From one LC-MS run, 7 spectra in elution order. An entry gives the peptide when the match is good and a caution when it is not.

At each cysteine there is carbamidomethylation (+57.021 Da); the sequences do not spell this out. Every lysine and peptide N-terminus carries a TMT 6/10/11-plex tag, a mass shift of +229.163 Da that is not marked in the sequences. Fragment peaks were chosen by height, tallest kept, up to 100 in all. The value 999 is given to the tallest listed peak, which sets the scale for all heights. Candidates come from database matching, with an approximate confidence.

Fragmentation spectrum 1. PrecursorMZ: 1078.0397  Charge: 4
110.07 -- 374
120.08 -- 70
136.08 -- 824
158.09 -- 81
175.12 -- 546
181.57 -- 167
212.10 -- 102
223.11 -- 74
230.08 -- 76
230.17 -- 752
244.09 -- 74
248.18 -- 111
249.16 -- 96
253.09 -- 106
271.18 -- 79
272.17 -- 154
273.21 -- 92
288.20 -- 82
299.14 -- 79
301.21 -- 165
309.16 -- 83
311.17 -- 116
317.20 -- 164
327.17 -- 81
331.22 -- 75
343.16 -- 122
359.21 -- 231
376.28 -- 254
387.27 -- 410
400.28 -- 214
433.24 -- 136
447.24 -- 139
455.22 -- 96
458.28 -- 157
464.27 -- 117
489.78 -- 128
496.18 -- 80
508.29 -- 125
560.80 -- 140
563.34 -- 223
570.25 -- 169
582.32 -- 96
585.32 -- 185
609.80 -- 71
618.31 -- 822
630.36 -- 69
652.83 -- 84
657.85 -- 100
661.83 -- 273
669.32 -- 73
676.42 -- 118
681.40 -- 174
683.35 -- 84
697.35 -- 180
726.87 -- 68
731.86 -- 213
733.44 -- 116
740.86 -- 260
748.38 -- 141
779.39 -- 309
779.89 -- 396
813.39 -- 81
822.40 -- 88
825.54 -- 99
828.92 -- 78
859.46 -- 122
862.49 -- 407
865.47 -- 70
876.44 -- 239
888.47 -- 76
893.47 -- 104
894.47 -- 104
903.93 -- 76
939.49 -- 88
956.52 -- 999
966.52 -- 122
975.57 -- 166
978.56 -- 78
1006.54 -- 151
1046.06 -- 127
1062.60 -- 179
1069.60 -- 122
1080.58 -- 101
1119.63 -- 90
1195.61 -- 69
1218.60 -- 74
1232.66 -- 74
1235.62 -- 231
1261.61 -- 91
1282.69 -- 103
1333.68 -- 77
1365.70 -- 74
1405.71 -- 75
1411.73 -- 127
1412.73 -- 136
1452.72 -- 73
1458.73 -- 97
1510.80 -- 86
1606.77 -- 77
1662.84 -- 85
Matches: {"SREYQLNDSASYYLNDLDRISQTNYIPTQQDVLR selected as M+1": "fairly high, 95%"}
Fragment annotation: 136.08 [immonium Y], 158.09 [y(1)-NH3], 175.12 [y(1)], 230.08 [int(ND)], 230.17 [cleaved tag], 244.09 [int(QD)], 271.18 [y(2)-NH3], 288.20 [y(2)], 309.16 [int(PTQ-H2O)], 317.20 [b(1)], 327.17 [int(PTQ)], 343.16 [int(LND)], 387.27 [y(3)], 447.24 [b(5)++], 455.22 [int(PTQQ)], 560.80 [b(7)++], 570.25 [int(PTQQD)], 585.32 [b(3)-NH3], 609.80 [b(8)-NH3++], 618.31 [b(8)++], 630.36 [y(5)], 652.83 [b(9)-H2O++], 661.83 [b(9)++], 669.32 [int(PTQQDV)], 697.35 [b(10)++], 731.86 [b(11)-H2O++], 740.86 [b(11)++], 748.38 [b(4)-NH3], 779.89 [y(13)-NH3++], 813.39 [b(12)-H2O++], 822.40 [b(12)++], 859.46 [y(7)], 865.47 [a(5)], 876.44 [b(5)-NH3], 888.47 [y(15)++], 893.47 [b(5)], 894.47 [b(5) isotope], 903.93 [b(13)++], 939.49 [y(8)-NH3], 956.52 [y(8)], 966.52 [y(16)++], 978.56 [a(6)], 1006.54 [b(6)], 1069.60 [y(9)], 1080.58 [y(18)++], 1218.60 [b(8)-NH3], 1232.66 [y(10)], 1235.62 [b(8)], 1405.71 [y(23)-H2O++], 1662.84 [y(14)]

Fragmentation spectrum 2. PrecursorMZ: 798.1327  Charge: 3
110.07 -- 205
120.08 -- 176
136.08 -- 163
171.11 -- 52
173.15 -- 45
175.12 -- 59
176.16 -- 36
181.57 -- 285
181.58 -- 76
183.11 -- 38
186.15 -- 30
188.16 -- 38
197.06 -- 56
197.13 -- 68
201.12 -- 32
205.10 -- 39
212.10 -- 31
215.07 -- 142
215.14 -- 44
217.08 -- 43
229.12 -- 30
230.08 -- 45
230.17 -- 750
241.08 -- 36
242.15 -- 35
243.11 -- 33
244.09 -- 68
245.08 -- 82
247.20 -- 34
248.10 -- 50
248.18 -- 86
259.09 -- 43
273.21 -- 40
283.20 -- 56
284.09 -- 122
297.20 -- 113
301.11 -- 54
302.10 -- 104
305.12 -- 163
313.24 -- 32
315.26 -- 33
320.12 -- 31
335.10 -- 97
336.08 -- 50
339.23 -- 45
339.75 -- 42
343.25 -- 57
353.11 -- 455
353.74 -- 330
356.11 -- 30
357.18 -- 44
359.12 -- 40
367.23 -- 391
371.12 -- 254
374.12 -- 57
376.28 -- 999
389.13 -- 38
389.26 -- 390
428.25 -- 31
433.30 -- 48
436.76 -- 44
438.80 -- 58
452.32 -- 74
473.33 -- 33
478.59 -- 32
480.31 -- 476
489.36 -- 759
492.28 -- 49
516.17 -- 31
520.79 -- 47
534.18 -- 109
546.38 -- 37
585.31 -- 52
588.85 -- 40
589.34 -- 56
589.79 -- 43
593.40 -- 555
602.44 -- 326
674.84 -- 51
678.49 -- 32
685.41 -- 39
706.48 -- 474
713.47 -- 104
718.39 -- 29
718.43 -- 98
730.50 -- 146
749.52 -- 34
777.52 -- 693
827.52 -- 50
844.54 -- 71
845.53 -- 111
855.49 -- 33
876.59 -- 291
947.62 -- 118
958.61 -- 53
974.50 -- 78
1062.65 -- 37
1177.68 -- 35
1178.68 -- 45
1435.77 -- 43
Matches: {"HILLAVAN[+0.9840]DEELNQLLK": "high, 98%"}
Fragment annotation: 110.07 [immonium H], 171.11 [int(AV)], 217.08 [int(DE-CO)], 230.17 [cleaved tag], 241.08 [int(EE-H2O)], 242.15 [int(QL)], 243.11 [int(NQ)], 245.08 [int(DE)], 259.09 [int(EE)], 297.20 [b(3)++], 302.10 [int(AN[+0.9840]D)], 339.23 [a(1)], 353.74 [b(4)++], 356.11 [int(DEE-H2O)], 357.18 [int(ELN)], 367.23 [b(1)], 374.12 [int(DEE)], 376.28 [y(1)], 389.26 [b(5)++], 438.80 [b(6)++], 452.32 [a(2)], 480.31 [b(2)], 489.36 [y(2)], 589.34 [b(9)++], 593.40 [b(3)], 602.44 [y(3)], 678.49 [a(4)], 706.48 [b(4)], 713.47 [y(4)-NH3], 718.39 [b(11)++], 730.50 [y(4)], 749.52 [a(5)], 777.52 [b(5)], 827.52 [y(5)-NH3], 844.54 [y(5)], 876.59 [b(6)], 947.62 [b(7)], 1062.65 [b(8)], 1177.68 [b(9)], 1178.68 [b(9) isotope], 1435.77 [b(11)]

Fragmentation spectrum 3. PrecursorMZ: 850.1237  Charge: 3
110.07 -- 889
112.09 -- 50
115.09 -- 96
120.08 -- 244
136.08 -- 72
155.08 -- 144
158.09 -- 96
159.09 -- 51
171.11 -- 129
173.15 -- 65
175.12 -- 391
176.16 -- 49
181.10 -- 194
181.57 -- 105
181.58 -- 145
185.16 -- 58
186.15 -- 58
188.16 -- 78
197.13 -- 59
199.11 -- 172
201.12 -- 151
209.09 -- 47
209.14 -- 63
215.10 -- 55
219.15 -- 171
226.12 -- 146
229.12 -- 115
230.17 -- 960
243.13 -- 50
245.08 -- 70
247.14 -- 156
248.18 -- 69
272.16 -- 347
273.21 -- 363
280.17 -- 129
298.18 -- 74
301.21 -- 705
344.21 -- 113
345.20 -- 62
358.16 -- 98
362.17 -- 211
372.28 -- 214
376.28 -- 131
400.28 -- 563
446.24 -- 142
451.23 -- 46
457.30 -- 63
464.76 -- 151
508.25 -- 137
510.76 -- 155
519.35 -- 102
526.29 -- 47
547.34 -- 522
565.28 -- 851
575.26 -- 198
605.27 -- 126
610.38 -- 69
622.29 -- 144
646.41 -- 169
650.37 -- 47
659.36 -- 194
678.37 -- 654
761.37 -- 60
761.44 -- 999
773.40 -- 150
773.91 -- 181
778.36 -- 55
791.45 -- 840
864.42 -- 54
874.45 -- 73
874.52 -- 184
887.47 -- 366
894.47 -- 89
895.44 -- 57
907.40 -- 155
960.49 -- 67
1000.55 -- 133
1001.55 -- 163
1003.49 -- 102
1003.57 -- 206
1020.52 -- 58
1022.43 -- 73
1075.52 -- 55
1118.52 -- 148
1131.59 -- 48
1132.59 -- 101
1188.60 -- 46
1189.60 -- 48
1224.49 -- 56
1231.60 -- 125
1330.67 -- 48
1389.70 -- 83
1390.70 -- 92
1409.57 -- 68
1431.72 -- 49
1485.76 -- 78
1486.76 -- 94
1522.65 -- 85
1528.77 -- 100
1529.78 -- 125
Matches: {"AVFVDLEPTVIDEIRNGP[+15.9949]YR": "medium, 75%", "none of these": "very low, 25%"}
Fragment annotation: 112.09 [immonium R-NH3], 120.08 [immonium F], 136.08 [immonium Y], 158.09 [y(1)-NH3], 175.12 [y(1)], 226.12 [y(3)++], 230.17 [cleaved tag], 273.21 [a(1)], 280.17 [int(PTV-H2O)], 298.18 [int(PTV)], 301.21 [b(1)], 358.16 [int(DLE)], 362.17 [int(FVD)], 372.28 [a(2)], 400.28 [b(2)], 446.24 [y(7)++], 451.23 [y(3)], 508.25 [y(4)], 510.76 [y(8)++], 519.35 [a(3)], 526.29 [int(PTVID)], 547.34 [b(3)], 605.27 [y(5)-NH3], 622.29 [y(5)], 646.41 [b(4)], 761.37 [y(6)-NH3], 761.44 [b(5)], 773.40 [y(13)++], 773.91 [y(13)++ isotope], 874.45 [y(7)-NH3], 874.52 [b(6)], 894.47 [y(15)++], 1003.49 [y(8)-NH3], 1003.57 [b(7)], 1020.52 [y(8)], 1118.52 [y(9)-NH3], 1231.60 [y(10)-NH3], 1330.67 [y(11)-NH3], 1431.72 [y(12)-NH3], 1528.77 [y(13)-NH3], 1529.78 [y(13)-NH3 isotope]

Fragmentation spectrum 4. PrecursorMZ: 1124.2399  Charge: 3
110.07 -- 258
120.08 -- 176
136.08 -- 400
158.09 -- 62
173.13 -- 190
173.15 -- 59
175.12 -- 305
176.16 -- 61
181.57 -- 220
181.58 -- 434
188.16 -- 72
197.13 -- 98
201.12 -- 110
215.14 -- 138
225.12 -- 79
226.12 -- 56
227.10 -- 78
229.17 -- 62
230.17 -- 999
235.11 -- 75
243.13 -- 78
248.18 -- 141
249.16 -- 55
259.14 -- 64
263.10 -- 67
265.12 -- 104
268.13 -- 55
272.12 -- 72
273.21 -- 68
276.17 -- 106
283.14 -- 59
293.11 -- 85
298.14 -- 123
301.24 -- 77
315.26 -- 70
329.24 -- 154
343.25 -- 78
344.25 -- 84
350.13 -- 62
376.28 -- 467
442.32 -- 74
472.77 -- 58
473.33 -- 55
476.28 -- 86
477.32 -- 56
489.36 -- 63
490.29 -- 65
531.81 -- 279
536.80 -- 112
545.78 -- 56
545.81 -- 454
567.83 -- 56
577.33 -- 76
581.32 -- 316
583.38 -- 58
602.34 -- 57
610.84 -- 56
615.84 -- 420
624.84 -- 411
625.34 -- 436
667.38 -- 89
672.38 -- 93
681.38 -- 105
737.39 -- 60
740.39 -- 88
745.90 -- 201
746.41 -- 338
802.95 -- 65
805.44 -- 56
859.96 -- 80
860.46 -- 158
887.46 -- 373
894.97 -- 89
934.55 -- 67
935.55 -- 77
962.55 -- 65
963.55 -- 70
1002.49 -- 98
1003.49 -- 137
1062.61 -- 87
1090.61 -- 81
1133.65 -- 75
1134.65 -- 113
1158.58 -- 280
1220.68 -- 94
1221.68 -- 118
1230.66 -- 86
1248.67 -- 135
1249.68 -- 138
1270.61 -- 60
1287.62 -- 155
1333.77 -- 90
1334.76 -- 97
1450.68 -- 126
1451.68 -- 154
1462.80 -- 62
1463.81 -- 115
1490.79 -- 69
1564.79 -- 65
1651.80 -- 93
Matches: {"RTLSSSTQASIEIDSLYEGVDFYTSITR selected as M+2": "high, 99%"}
Fragment annotation: 120.08 [immonium F], 136.08 [immonium Y], 158.09 [y(1)-NH3], 175.12 [y(1)], 230.17 [cleaved tag], 259.14 [y(2)-NH3], 272.12 [int(GVD)], 276.17 [y(2)], 350.13 [int(YEG)], 472.77 [b(7)-H2O++], 476.28 [y(4)], 536.80 [b(8)-H2O++], 545.81 [b(8)++], 577.33 [y(5)], 581.32 [b(9)++], 583.38 [b(3)-NH3], 615.84 [b(10)-H2O++], 624.84 [b(10)++], 625.34 [b(10)++ isotope], 672.38 [b(11)-H2O++], 681.38 [b(11)++], 737.39 [b(12)-NH3++], 740.39 [y(6)], 745.90 [b(12)++], 746.41 [b(12)++ isotope], 859.96 [b(14)++], 860.46 [b(14)++ isotope], 887.46 [y(7)], 894.97 [b(15)-NH3++], 934.55 [a(7)], 935.55 [a(7) isotope], 962.55 [b(7)], 963.55 [b(7) isotope], 1002.49 [y(8)], 1003.49 [y(8) isotope], 1062.61 [a(8)], 1090.61 [b(8)], 1158.58 [y(10)], 1220.68 [a(10)], 1221.68 [a(10) isotope], 1230.66 [b(10)-H2O], 1248.67 [b(10)], 1249.68 [b(10) isotope], 1287.62 [y(11)], 1450.68 [y(12)], 1451.68 [y(12) isotope], 1462.80 [a(12)], 1463.81 [a(12) isotope], 1490.79 [b(12)]

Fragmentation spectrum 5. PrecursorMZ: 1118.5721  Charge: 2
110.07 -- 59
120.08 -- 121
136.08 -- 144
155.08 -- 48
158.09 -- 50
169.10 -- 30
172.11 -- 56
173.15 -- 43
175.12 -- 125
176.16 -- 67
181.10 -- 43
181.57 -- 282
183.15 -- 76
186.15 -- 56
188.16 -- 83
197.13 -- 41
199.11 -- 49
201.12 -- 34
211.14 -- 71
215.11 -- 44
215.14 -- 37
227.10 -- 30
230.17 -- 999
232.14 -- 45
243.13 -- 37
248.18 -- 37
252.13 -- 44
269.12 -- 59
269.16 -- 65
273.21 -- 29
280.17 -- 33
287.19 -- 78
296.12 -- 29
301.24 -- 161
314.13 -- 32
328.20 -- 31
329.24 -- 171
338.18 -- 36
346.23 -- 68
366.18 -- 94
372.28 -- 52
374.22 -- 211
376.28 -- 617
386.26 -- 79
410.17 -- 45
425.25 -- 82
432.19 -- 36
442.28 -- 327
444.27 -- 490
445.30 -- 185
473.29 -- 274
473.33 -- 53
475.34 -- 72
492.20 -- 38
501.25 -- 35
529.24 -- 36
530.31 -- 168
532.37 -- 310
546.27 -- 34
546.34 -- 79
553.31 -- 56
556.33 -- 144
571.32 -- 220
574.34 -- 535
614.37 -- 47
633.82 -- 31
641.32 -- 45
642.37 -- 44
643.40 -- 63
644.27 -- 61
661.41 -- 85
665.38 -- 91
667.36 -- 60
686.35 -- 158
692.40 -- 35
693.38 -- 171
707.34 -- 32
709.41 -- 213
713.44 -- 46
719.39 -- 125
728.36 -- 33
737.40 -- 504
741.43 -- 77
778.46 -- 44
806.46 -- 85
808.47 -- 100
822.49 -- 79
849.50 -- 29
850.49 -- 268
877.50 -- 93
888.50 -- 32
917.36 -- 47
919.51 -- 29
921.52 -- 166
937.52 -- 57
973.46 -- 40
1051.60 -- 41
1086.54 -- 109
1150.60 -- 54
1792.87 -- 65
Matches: {"VN[+0.9840]PTVFFDITADDEPLGR": "high, 99%"}
Fragment annotation: 120.08 [immonium F], 158.09 [y(1)-NH3], 175.12 [y(1)], 215.11 [y(2)-NH3], 230.17 [cleaved tag], 232.14 [y(2)], 296.12 [int(N[+0.9840]PT-H2O)], 301.24 [a(1)], 314.13 [int(N[+0.9840]PT)], 328.20 [y(3)-NH3], 329.24 [b(1)], 410.17 [int(FFD)], 425.25 [y(4)-NH3], 442.28 [y(4)], 444.27 [b(2)], 553.31 [y(5)-H2O], 571.32 [y(5)], 614.37 [a(4)], 642.37 [b(4)], 686.35 [y(6)], 707.34 [int(PTVFFD)], 713.44 [a(5)], 741.43 [b(5)], 888.50 [b(6)], 973.46 [y(9)], 1086.54 [y(10)], 1150.60 [b(8)], 1792.87 [y(16)]

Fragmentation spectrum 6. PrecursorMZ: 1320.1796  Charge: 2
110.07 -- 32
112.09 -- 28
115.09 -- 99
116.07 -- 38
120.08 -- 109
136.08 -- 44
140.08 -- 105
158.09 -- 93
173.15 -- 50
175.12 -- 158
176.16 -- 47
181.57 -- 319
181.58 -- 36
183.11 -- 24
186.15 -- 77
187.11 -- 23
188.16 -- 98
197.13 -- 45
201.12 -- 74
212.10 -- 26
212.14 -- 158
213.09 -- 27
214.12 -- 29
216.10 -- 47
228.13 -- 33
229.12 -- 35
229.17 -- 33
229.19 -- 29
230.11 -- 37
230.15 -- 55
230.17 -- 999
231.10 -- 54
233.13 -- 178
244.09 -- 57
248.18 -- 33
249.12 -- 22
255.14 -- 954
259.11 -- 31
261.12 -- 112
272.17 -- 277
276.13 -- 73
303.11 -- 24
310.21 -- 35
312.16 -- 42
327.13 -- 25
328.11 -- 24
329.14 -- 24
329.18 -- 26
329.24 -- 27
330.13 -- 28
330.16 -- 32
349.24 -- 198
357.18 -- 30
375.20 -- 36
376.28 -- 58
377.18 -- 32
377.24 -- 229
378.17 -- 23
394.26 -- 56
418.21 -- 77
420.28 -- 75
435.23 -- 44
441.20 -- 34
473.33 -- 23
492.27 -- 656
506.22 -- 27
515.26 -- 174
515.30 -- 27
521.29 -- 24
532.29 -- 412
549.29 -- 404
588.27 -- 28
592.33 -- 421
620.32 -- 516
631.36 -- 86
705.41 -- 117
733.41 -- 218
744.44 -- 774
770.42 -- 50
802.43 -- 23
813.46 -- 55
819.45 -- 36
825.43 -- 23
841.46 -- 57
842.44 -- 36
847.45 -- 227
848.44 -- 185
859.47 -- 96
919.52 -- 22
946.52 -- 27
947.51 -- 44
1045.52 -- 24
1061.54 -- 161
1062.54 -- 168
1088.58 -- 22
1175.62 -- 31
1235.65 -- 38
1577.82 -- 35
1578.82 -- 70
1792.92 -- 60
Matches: {"FDGALNVDLTEFQTN[+0.9840]LVPYPR": "high, 99%"}
Fragment annotation: 112.09 [immonium R-NH3], 120.08 [immonium F], 136.08 [immonium Y], 158.09 [y(1)-NH3], 175.12 [y(1)], 197.13 [int(VP)], 201.12 [int(DL-CO)], 212.10 [int(QT-H2O)], 213.09 [int(TE-H2O)], 214.12 [int(NV)], 228.13 [int(LN)], 229.12 [int(DL)], 230.11 [int(QT)], 230.17 [cleaved tag], 231.10 [int(TE)], 233.13 [int(PY-CO)], 244.09 [int(DGA)], 255.14 [y(2)-NH3], 261.12 [int(PY)], 272.17 [y(2)], 276.13 [int(FQ)], 310.21 [int(LVP)], 312.16 [int(DLT-H2O)], 329.14 [int(NVD)], 330.16 [int(DLT)], 349.24 [a(1)], 357.18 [int(DGAL)], 377.18 [int(FQT)], 377.24 [b(1)], 378.17 [int(TEF)], 418.21 [y(3)-NH3], 435.23 [y(3)], 492.27 [b(2)], 506.22 [int(TEFQ)], 515.26 [y(4)-NH3], 521.29 [a(3)], 532.29 [y(4)], 549.29 [b(3)], 592.33 [a(4)], 620.32 [b(4)], 631.36 [y(5)], 705.41 [a(5)], 733.41 [b(5)], 744.44 [y(6)], 819.45 [a(6)], 842.44 [y(7)-NH3], 847.45 [b(6)], 859.47 [y(7)], 946.52 [b(7)], 1061.54 [b(8)], 1062.54 [b(8) isotope], 1088.58 [y(9)], 1235.65 [y(10)], 1578.82 [y(13)], 1792.92 [y(15)]

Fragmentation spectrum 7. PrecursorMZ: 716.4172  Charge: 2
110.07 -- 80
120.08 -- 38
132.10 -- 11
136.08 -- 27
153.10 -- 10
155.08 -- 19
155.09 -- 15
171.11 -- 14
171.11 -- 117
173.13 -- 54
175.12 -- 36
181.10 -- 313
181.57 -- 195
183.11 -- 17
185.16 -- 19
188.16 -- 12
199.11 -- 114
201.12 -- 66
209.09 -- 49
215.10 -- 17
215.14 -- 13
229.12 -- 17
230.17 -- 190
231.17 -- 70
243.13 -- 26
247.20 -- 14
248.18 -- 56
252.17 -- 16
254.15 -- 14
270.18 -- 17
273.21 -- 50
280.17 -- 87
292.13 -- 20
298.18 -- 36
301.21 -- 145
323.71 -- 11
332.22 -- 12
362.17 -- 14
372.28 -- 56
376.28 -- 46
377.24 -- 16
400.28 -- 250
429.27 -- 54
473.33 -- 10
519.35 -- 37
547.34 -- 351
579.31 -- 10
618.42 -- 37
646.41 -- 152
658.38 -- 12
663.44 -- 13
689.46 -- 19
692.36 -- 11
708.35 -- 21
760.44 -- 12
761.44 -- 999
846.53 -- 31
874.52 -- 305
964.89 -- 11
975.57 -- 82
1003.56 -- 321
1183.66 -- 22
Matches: {"AVFVDLEPTVI": "high, 99%"}
Fragment annotation: 120.08 [immonium F], 132.10 [y(1)], 171.11 [int(PT-CO)], 173.13 [int(TV-CO)], 181.10 [int(PT-H2O)], 183.11 [int(TV-H2O)], 199.11 [int(PT)], 201.12 [int(TV)], 215.10 [int(VD)], 215.14 [int(LE-CO)], 229.12 [int(DL)], 230.17 [cleaved tag], 231.17 [y(2)], 243.13 [int(LE)], 273.21 [a(1)], 280.17 [int(PTV-H2O)], 298.18 [int(PTV)], 301.21 [b(1)], 332.22 [y(3)], 362.17 [int(FVD)], 372.28 [a(2)], 400.28 [b(2)], 429.27 [y(4)], 519.35 [a(3)], 547.34 [b(3)], 618.42 [a(4)], 646.41 [b(4)], 761.44 [b(5)], 846.53 [a(6)], 874.52 [b(6)], 975.57 [a(7)], 1003.56 [b(7)], 1183.66 [b(9)-H2O]

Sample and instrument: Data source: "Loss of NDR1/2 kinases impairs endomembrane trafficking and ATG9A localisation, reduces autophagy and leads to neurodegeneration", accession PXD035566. Source species: Mus musculus. Recorded for this sample: strain: C57BL/6J background; material: hippocampus; time: postnatal day 20; extract: total proteome (phospho-enrichment flow-through), high-pH reversed-phase fraction; tmt mix: 5 control and 5 Ndr1/2 double knockout hippocampi; fraction: high-pH fraction 4. Proteins were cut into peptides with trypsin. Recorded with HCD fragmentation (instrument: Orbitrap Eclipse).